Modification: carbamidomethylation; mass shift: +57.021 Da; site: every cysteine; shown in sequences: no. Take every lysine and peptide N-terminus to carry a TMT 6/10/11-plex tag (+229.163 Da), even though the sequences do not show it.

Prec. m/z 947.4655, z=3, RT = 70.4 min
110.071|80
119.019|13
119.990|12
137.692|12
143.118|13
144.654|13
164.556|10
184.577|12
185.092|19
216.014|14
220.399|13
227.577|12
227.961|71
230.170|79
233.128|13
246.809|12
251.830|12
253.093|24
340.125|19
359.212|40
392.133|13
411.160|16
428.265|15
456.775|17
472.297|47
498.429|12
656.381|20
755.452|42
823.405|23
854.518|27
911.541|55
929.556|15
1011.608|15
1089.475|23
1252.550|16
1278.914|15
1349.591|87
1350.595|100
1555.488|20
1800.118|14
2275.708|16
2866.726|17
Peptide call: EIPSVVGVAASHDPYGASYNMQYR (confidence 90%)
Mods: only the fixed ones
Elemental formula: C123[13C]4H191N32[15N]O39S
Theoretical neutral mass: 2839.3802 Da
Precursor error: -2.0 ppm
Bonds covered: 9 of 23
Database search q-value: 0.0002
Measured neutral mass: 2839.375 Da
Order taken from the database: P3-S4, V8-D13, G16-R24
Peak annotations:
  1089.475 y9
  1252.550 y10 +Y
  1349.591 y11 +P
  359.212 b1 +E
  472.297 b2 +I
  656.381 b4 +PS
  755.452 b5 +V
  854.518 b6 +V
  911.541 b7 +G
  340.125 int SHD
  411.160 int ASHD
  110.071 H immonium
  230.170 whole tag
  1350.595 y11 iso1

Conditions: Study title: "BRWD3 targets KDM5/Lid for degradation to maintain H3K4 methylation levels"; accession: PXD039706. Source species: Drosophila melanogaster. Sample conditions: material: embryos; time: 18-24 h after egg laying; extract: anti-HA immunoprecipitation; mixed conditions: BRWD3-HA IP and Oregon-R control IP, 3 replicates each. Digestion protease: trypsin. Setup: Orbitrap Fusion, HCD.